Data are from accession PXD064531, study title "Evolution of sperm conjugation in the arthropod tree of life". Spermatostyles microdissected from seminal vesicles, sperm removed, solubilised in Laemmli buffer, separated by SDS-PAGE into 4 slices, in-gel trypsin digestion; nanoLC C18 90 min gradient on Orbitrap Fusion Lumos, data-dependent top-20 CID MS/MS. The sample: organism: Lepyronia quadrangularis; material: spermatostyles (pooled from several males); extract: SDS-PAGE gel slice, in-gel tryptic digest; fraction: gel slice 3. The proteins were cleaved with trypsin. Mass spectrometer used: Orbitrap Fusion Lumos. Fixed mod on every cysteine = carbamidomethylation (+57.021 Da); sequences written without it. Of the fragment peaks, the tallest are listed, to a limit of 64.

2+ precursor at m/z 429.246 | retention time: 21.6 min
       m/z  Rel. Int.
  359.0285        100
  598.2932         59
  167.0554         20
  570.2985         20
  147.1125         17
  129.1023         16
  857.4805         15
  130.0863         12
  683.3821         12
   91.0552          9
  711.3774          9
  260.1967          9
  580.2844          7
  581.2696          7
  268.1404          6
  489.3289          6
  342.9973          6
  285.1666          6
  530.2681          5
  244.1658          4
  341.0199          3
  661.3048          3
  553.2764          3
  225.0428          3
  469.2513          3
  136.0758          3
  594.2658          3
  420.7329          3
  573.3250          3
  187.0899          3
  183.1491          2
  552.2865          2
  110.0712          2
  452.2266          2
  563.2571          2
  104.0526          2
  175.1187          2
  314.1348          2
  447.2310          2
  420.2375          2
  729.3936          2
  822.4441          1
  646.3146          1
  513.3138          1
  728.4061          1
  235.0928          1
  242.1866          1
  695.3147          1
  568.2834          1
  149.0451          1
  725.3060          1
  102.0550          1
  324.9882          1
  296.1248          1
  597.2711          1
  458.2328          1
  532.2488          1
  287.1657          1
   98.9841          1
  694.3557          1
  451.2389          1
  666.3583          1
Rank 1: QRPSEIK, 55%
Measured neutral mass: 856.477 Da
Explained peaks: 147.11 y1; 260.20 y2; 573.33 y5; 287.17 y5(2+); 285.17 b2; 469.25 b4; 598.29 b5; 711.38 b6; 129.10 y1-H2O; 130.09 y1-NH3; 242.19 y2-H2O; 268.14 b2-NH3; 451.24 b4-H2O; 452.23 b4-NH3; 580.28 b5-H2O; 581.27 b5-NH3; 694.36 b6-NH3; 570.30 a5; 683.38 a6; 420.24 precursor-H2O(2+); 420.73 precursor-NH3(2+); 857.48 precursor; 296.12 int PSE-H2O; 314.13 int PSE; 102.06 imm(E)